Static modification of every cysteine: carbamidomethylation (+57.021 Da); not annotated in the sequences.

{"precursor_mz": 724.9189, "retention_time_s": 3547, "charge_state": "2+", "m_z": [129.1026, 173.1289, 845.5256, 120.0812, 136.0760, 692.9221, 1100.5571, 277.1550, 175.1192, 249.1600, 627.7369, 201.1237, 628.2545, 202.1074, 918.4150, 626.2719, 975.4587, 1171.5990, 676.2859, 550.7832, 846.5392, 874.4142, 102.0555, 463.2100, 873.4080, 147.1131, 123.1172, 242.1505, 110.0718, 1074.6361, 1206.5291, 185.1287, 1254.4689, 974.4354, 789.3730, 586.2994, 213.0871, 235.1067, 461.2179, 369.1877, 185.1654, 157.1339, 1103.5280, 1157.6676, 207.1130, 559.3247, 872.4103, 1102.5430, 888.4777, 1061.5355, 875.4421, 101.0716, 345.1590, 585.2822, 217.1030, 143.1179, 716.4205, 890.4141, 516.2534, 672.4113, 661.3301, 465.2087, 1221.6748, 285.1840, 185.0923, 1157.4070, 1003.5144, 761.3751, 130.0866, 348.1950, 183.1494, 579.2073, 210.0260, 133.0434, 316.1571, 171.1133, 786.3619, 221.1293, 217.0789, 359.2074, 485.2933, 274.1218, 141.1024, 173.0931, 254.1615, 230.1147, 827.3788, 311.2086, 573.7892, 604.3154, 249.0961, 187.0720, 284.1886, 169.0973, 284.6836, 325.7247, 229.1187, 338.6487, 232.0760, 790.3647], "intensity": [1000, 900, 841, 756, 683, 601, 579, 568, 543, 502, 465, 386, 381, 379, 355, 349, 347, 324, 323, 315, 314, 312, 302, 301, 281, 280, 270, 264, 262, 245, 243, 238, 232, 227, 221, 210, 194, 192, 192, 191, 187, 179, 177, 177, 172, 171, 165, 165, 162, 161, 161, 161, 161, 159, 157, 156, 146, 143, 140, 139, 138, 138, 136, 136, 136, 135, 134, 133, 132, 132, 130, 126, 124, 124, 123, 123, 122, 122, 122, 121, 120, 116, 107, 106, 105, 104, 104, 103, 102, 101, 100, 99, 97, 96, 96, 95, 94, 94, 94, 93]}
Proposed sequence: KVM[Oxidation]TQPISLIFR
Match probability: 0.90
Formula: C66H113N17O17S
Matched intensity: 17%
Cleavages seen: 4 of 11
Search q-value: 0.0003
From protein: Small nuclear ribonucleoprotein E (SmE, D8LD43)
Position in protein: 17-28
Stretches of unproven order: K1-V2, T4-Q5, P6-F11
Peak labels:
101.07,immonium Q
120.08,immonium F
175.12,y1
311.21,b3-CH4SO
586.30,b5-H2O
604.32,b5
692.92,prec-CH4SO^2
845.53,y7
1074.64,y9
1157.67,y10-CH4SO
1221.67,y10

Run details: The sample derives from Ectocarpus siliculosus. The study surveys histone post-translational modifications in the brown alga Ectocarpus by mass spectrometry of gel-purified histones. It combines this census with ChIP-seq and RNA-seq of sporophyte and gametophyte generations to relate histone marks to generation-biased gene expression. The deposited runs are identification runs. Digested with trypsin. For these measurements the instrument was Q Exactive HF-X and fragmentation was done by HCD.